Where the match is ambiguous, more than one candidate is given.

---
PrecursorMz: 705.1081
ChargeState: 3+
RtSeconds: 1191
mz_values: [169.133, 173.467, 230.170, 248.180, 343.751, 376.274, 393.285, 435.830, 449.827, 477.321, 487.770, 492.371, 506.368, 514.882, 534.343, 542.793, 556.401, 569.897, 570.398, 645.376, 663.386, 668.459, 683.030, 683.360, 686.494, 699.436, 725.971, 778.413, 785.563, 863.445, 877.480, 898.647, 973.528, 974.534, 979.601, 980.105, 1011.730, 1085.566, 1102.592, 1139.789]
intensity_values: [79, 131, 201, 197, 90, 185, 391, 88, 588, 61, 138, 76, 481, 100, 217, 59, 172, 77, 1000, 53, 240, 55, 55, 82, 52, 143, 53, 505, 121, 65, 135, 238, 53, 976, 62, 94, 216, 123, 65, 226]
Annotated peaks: whole tag at 230.170; b2++ at 343.751; y1 at 376.274; b3++ at 393.285; b4++ at 449.827; y2 at 477.321; y7++ at 487.770; b5++ at 506.368; y3 at 534.343; y8-H2O++ at 542.793; b6++ at 570.398; y4-H2O at 645.376; y4 at 663.386; b8++ at 668.459; b2 at 686.494; prec-NH3+++ at 699.436; b9++ at 725.971; y5 at 778.413; b3 at 785.563; y6 at 877.480; b4 at 898.647; y7 at 974.534; b5 at 1011.730; y8-NH3 at 1085.566; y8 at 1102.592; b6 at 1139.789
Match: (tmt)-K(tmt)VVIIQPVDQ(deam)GTK(tmt), secure
Elemental formula: C88[13C]12H172N19[15N]3O26
Calculated monoisotopic mass: 2112.3127 Da
Mass error: -4.8 ppm
Intensity explained: 83%
Cleavages seen: 11 of 12
Protein match: 60S ribosomal protein L27 (CTHT_0002720, G0RZE9)
Position in protein: 21-33

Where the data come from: Organism: Thermochaetoides thermophila. Conditions of this sample: strain: CGMCC 3.17990; material: mycelium; medium: CCM medium; time: 3 days growth; temperature: 30, 50 and 55 °C mixed in one TMT set; fraction: 11. Protease for the digest: trypsin. Which instrument and fragmentation? Q Exactive Plus and HCD.